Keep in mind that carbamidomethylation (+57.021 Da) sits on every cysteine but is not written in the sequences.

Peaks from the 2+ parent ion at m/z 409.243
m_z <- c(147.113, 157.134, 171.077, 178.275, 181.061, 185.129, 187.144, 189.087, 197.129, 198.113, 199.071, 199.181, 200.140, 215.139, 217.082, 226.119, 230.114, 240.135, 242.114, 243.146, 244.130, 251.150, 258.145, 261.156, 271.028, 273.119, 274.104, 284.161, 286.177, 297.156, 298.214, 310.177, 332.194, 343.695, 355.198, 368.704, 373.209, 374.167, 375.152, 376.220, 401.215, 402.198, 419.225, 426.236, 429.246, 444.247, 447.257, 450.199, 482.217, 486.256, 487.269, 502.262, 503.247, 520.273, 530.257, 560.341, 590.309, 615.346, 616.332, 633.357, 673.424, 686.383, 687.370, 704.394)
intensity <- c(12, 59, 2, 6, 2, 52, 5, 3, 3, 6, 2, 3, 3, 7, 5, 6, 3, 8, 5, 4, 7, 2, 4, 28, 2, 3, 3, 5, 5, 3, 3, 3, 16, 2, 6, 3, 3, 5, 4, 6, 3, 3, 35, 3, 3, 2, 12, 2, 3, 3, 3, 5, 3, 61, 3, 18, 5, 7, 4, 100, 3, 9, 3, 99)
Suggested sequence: IALTSANK - high
Modified residues: none; Chemical formula: C35H64N10O12; Share of listed intensity explained: 79%; Backbone bonds with an ion: 7 of 7; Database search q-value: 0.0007; Observed mass: 816.471 Da; Residues whose order the peaks leave open: none
Explained peaks:
147.113 → y1
261.156 → y2
332.194 → y3
419.225 → y4
520.273 → y5
633.357 → y6
704.394 → y7
185.129 → b2
298.214 → b3
243.146 → y2-H2O
244.130 → y2-NH3
401.215 → y4-H2O
402.198 → y4-NH3
502.262 → y5-H2O
503.247 → y5-NH3
615.346 → y6-H2O
616.332 → y6-NH3
686.383 → y7-H2O
687.370 → y7-NH3
343.695 → y7-H2O^2
157.134 → a2
171.077 → int(TS-H2O)
187.144 → int(LT-CO)
189.087 → int(TS)
197.129 → int(LT-H2O)
215.139 → int(LT)
273.119 → int(SAN)
286.177 → int(ALT)
373.209 → int(ALTS)
374.167 → int(TSAN)

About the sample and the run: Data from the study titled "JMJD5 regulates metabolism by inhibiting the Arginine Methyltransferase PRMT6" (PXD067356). Organisms in this study: Homo sapiens and Mus musculus. The sample: genotype: JMJD5 wild type. The proteins had been digested by trypsin. Note that the data were acquired on Orbitrap Fusion Lumos with HCD fragmentation.